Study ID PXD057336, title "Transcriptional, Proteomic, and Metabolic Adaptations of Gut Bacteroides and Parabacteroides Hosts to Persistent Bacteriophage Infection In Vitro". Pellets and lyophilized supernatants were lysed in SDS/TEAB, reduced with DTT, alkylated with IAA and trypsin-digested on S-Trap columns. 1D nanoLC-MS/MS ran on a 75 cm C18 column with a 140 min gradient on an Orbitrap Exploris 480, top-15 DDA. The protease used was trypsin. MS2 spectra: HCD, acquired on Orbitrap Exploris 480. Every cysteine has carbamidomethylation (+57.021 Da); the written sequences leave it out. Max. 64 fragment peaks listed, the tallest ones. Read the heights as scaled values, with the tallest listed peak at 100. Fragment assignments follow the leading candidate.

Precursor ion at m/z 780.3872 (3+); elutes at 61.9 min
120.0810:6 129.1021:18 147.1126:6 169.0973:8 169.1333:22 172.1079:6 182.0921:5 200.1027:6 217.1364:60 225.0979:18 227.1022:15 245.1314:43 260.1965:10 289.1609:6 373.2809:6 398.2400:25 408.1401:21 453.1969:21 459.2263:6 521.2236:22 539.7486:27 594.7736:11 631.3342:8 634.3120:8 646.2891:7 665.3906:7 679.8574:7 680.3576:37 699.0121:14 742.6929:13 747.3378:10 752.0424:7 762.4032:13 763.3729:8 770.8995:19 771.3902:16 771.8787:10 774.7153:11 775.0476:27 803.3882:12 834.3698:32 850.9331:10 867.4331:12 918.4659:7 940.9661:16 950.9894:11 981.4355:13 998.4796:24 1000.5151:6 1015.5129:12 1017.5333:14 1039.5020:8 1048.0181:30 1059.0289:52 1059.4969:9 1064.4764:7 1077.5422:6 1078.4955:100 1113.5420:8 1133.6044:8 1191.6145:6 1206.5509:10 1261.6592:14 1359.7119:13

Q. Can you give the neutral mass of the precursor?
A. Multiplying (m/z − 1.00728) by 3 gives a neutral mass of 2338.140 Da.

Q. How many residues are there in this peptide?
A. It has 20 residues.

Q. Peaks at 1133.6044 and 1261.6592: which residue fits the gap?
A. The gap is 128.0548, which matches glutamine (Q), residue mass 128.0586.

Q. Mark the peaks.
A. 289.16 is y_2, 646.29 is y_5, 747.34 is y_6, 834.37 is y_7, 981.44 is y_8, 1078.50 is y_9, 539.75 is y_9^2, 1206.55 is y_10, 803.39 is y_14^2, 867.43 is y_15^2, 940.97 is y_16^2, 998.48 is y_17^2, 1048.02 is y_18^2, 699.01 is y_18^3, 1113.54 is y_19^2, 742.69 is y_19^3, 245.13 is b_2, 459.23 is b_4, 1133.60 is b_10, 1261.66 is b_11, 631.33 is b_11^2, 679.86 is b_12^2, 594.77 is y_10-H2O^2, 1039.50 is y_18-NH3^2, 217.14 is a_2, 774.72 is precursor-NH3^3, 120.08 is imm(F), 775.05 is precursor-NH3^3+i

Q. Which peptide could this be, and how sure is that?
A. IMVDFKGDKVQPFSTNNENR
Estimated confidence: very high, 99%
Close rivals: none